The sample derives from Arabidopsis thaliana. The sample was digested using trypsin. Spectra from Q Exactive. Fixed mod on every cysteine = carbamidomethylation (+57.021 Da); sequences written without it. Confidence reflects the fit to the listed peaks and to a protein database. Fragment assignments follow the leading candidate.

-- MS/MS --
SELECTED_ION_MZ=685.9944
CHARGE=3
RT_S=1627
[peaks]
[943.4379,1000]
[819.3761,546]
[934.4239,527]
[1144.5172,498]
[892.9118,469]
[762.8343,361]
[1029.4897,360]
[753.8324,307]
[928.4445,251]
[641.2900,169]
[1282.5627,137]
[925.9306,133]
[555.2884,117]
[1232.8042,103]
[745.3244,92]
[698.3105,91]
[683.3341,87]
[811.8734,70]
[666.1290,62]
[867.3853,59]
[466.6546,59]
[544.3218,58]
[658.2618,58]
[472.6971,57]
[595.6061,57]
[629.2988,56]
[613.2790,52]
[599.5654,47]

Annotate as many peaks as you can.
y4 555.2884
y5 683.3341
y8 928.4445
y9 1029.4897
y10 1144.5172
y11^2 641.2900
y12^2 698.3105
y13^2 762.8343
y14^2 819.3761
y15^2 892.9118
y15^3 595.6061
y16^2 943.4379
y13-H2O^2 753.8324
y16-H2O^2 934.4239

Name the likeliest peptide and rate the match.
{"AVTFIENHDTGSTQGHWR": 0.99}